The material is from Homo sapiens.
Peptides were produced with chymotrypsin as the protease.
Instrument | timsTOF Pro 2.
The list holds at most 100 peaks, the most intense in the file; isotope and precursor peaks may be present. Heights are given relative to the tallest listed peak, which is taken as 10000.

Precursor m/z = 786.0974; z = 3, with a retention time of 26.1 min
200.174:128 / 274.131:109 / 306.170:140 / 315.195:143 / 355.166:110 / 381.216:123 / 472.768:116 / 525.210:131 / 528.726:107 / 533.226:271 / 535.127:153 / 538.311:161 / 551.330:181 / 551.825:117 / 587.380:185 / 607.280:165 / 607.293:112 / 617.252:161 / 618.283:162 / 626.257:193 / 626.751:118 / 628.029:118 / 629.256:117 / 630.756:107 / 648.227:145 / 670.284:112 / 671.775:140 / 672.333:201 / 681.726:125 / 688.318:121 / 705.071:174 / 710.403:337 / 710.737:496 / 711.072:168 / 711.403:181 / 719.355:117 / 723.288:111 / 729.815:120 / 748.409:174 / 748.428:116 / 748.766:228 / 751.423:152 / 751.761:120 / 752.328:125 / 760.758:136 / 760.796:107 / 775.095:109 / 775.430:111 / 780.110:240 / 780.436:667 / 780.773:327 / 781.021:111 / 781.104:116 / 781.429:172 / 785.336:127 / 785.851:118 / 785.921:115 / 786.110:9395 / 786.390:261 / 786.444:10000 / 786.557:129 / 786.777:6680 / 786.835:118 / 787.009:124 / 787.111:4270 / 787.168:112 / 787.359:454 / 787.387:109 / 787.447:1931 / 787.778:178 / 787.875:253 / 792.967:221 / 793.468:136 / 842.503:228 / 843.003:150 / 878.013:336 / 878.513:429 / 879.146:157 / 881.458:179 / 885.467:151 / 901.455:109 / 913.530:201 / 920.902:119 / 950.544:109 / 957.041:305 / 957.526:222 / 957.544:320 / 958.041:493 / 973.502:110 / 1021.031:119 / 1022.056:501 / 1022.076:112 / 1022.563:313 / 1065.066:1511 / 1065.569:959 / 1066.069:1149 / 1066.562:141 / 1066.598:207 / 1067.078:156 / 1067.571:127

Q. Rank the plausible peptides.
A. NLSESAAVKEILKEQENRKGL
How sure: near certain, 99%

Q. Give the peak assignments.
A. 587.380 [y5]; 973.502 [y8]; 792.967 [y13²⁺]; 842.503 [y14²⁺]; 878.013 [y15²⁺]; 913.530 [y16²⁺]; 957.041 [y17²⁺]; 1065.066 [y19²⁺]; 710.403 [y19³⁺]; 885.467 [b16²⁺]; 748.409 [b14-NH3²⁺]; 780.110 [p-H2O³⁺]; 780.436 [p-NH3³⁺]; 786.110 [p³⁺]; 710.737 [y19³⁺ isotope]; 711.072 [y19³⁺ 2nd isotope]; 711.403 [y19³⁺ 3rd isotope]; 780.773 [p-NH3³⁺ isotope]; 781.104 [p-NH3³⁺ 2nd isotope]; 781.429 [p-NH3³⁺ 3rd isotope]; 786.444 [p³⁺ isotope]; 786.777 [p³⁺ 2nd isotope]; 787.111 [p³⁺ 3rd isotope]; 793.468 [y13²⁺ isotope]; 843.003 [y14²⁺ isotope]; 878.513 [y15²⁺ isotope]; 957.544 [y17²⁺ isotope]; 958.041 [y17²⁺ 2nd isotope]; 1065.569 [y19²⁺ isotope]; 1066.069 [y19²⁺ 2nd isotope]; 1066.562 [y19²⁺ 3rd isotope]